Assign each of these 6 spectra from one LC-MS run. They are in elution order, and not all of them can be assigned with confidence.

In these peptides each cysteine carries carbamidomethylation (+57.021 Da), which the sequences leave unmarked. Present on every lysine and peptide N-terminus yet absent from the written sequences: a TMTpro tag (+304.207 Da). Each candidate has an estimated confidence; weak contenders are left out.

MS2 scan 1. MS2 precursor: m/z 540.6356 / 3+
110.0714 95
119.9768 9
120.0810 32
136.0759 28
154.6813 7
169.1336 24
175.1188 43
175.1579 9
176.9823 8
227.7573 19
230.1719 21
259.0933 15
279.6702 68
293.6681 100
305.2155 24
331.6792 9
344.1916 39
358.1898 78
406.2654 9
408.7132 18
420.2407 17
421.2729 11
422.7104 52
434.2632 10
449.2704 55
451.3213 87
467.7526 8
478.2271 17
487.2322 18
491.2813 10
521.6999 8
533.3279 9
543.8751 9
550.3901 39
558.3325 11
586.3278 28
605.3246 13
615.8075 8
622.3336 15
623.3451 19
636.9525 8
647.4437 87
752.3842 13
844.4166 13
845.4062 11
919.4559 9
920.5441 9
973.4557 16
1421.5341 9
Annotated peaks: 451.3213 -> y1, 550.3901 -> y2, 647.4437 -> y3, 449.2704 -> b2, 586.3278 -> b3, 293.6681 -> b3++, 358.1898 -> b4++, 844.4166 -> b5, 422.7104 -> b5++, 973.4557 -> b6, 487.2322 -> b6++, 478.2271 -> b6-H2O++, 421.2729 -> a2, 558.3325 -> a3, 259.0933 -> EE internal, 110.0714 -> imm H, 305.2155 -> intact tag
Plausible peptides:
- GSHEEEPVK: 0.99
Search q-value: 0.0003 | Stretches of unproven order: G1-S2

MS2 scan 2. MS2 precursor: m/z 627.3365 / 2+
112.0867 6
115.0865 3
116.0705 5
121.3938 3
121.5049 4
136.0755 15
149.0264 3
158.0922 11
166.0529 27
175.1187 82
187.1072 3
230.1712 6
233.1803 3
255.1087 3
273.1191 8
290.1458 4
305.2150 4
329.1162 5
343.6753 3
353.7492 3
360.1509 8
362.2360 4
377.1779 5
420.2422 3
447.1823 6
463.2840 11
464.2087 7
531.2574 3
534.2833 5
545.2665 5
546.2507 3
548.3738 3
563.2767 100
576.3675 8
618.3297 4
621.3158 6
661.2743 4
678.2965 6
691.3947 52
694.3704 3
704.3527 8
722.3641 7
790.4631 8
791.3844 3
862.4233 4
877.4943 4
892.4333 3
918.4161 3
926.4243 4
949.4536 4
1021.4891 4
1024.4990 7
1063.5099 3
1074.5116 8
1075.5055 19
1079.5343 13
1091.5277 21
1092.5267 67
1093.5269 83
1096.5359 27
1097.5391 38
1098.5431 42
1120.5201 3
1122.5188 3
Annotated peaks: 175.1187 -> y1, 290.1458 -> y2, 377.1779 -> y3, 464.2087 -> y4, 563.2767 -> y5, 791.3844 -> y7, 892.4333 -> y8, 362.2360 -> b1, 463.2840 -> b2, 576.3675 -> b3, 691.3947 -> b4, 790.4631 -> b5, 877.4943 -> b6, 158.0922 -> y1-NH3, 273.1191 -> y2-NH3, 360.1509 -> y3-NH3, 447.1823 -> y4-NH3, 545.2665 -> y5-H2O, 546.2507 -> y5-NH3, 661.2743 -> y6-NH3, 548.3738 -> a3, 618.3297 -> precursor-H2O++, 187.1072 -> VS internal, 112.0867 -> imm R-NH3, 305.2150 -> intact tag
Plausible peptides:
- GTIDVSSDR: 0.99
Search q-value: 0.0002 | Stretches of unproven order: none

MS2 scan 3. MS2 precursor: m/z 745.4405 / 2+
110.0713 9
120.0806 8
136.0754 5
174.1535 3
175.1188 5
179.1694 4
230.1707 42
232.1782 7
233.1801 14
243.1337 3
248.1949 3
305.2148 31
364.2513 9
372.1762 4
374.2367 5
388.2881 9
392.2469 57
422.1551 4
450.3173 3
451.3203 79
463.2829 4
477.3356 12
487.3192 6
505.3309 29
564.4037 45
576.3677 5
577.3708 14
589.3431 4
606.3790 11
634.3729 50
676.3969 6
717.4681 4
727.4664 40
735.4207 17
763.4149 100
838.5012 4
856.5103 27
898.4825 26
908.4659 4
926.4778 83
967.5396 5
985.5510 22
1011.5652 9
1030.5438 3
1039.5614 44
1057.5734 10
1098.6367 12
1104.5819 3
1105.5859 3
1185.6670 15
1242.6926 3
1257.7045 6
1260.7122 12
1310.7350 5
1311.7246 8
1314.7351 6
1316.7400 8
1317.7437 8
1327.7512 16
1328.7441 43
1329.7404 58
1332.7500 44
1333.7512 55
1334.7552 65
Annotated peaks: 451.3203 -> y1, 564.4037 -> y2, 727.4664 -> y3, 856.5103 -> y4, 985.5510 -> y5, 1098.6367 -> y6, 392.2469 -> b1, 505.3309 -> b2, 634.3729 -> b3, 763.4149 -> b4, 926.4778 -> b5, 1039.5614 -> b6, 838.5012 -> y4-H2O, 967.5396 -> y5-H2O, 487.3192 -> b2-H2O, 908.4659 -> b5-H2O, 364.2513 -> a1, 477.3356 -> a2, 606.3790 -> a3, 735.4207 -> a4, 898.4825 -> a5, 1011.5652 -> a6, 243.1337 -> IE internal, 372.1762 -> IEE internal, 422.1551 -> EEY internal, 136.0754 -> imm Y, 305.2148 -> intact tag
Plausible peptides:
- SIEEYLK: 0.99
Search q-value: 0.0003 | Stretches of unproven order: none

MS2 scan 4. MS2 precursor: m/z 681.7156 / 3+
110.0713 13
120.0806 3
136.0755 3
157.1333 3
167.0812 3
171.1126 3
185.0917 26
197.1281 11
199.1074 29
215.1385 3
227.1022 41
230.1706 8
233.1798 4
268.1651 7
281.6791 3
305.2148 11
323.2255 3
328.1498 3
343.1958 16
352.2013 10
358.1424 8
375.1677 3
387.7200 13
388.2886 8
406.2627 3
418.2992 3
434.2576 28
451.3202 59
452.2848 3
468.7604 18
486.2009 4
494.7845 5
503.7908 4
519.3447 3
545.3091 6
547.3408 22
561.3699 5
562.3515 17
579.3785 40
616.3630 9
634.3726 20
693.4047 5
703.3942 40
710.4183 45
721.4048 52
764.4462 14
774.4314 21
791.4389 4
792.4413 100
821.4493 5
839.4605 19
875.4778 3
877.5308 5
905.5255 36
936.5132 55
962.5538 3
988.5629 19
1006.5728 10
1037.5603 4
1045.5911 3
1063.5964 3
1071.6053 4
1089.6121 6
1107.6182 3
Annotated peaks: 451.3202 -> y1, 579.3785 -> y2, 710.4183 -> y3, 839.4605 -> y4, 936.5132 -> y5, 468.7604 -> y5++, 1037.5603 -> y6, 434.2576 -> b1, 547.3408 -> b2, 634.3726 -> b3, 721.4048 -> b4, 792.4413 -> b5, 905.5255 -> b6, 1006.5728 -> b7, 1107.6182 -> b8, 561.3699 -> y2-H2O, 562.3515 -> y2-NH3, 281.6791 -> y2-NH3++, 821.4493 -> y4-H2O, 616.3630 -> b3-H2O, 703.3942 -> b4-H2O, 774.4314 -> b5-H2O, 988.5629 -> b7-H2O, 1089.6121 -> b8-H2O, 406.2627 -> a1, 519.3447 -> a2, 693.4047 -> a4, 764.4462 -> a5, 877.5308 -> a6, 171.1126 -> TP-CO internal, 197.1281 -> LT-H2O internal, 199.1074 -> TP internal, 215.1385 -> LT internal, 227.1022 -> PE internal, 328.1498 -> TPE internal, 358.1424 -> PEM internal, 486.2009 -> PEMQ internal, 305.2148 -> intact tag
Plausible peptides:
- ELSSALTTPEMQK: 0.99
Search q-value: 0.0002 | Stretches of unproven order: none

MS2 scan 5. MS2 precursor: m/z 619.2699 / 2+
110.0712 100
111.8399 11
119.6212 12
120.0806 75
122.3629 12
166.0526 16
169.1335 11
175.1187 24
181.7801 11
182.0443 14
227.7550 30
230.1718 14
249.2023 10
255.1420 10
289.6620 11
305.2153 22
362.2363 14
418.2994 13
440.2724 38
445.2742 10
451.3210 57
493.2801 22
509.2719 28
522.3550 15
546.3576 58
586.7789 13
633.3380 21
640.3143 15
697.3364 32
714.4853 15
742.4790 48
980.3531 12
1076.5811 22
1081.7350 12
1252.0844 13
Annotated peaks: 166.0526 -> y1, 362.2363 -> b1, 509.2719 -> b2, 640.3143 -> b3, 697.3364 -> b4, 445.2742 -> b2-CH4SO, 633.3380 -> b4-CH4SO, 120.0806 -> imm F, 305.2153 -> intact tag
Plausible peptides:
- GM[+15.9949]MGFNNM[+15.9949]: 0.70
- GMM[+15.9949]GFNNM[+15.9949]: 0.30

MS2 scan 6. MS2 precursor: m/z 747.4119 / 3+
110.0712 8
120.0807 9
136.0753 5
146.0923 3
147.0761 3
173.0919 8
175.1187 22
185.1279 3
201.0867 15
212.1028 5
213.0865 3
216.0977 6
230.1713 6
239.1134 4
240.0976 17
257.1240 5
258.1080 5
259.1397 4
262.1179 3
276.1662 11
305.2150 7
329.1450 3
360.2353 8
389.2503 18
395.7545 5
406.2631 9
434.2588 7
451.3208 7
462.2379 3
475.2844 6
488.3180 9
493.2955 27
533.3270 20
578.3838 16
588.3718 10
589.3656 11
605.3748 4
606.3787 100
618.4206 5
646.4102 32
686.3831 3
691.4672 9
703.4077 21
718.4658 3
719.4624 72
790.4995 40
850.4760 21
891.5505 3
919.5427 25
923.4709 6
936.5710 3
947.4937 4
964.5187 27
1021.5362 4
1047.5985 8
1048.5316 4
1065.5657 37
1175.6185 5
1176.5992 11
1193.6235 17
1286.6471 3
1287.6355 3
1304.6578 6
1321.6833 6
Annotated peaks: 175.1187 -> y1, 276.1662 -> y2, 389.2503 -> y3, 488.3180 -> y4, 589.3656 -> y5, 703.4077 -> y6, 850.4760 -> y7, 964.5187 -> y8, 1065.5657 -> y9, 1193.6235 -> y10, 1321.6833 -> y11, 406.2631 -> b1, 493.2955 -> b2, 606.3787 -> b3, 719.4624 -> b4, 790.4995 -> b5, 919.5427 -> b6, 1047.5985 -> b7, 259.1397 -> y2-NH3, 686.3831 -> y6-NH3, 947.4937 -> y8-NH3, 1048.5316 -> y9-NH3, 1175.6185 -> y10-H2O, 1176.5992 -> y10-NH3, 1304.6578 -> y11-NH3, 475.2844 -> b2-H2O, 588.3718 -> b3-H2O, 578.3838 -> a3, 691.4672 -> a4, 891.5505 -> a6, 173.0919 -> AE-CO internal, 185.1279 -> IA internal, 201.0867 -> AE internal, 216.0977 -> TN internal, 240.0976 -> EQ-H2O internal, 257.1240 -> QQ internal, 258.1080 -> EQ internal, 262.1179 -> NF internal, 329.1450 -> AEQ internal, 120.0807 -> imm F, 305.2150 -> intact tag
Plausible peptides:
- TSLIAEQQTNFNTVLTR: 0.99
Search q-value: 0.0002 | Stretches of unproven order: none

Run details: The origin of the sample is Homo sapiens. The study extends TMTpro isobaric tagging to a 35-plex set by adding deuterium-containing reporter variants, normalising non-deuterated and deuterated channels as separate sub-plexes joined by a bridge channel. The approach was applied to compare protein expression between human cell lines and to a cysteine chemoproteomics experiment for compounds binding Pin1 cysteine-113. Sample details: material: cells. Protease used: trypsin. Precursors were fragmented using HCD.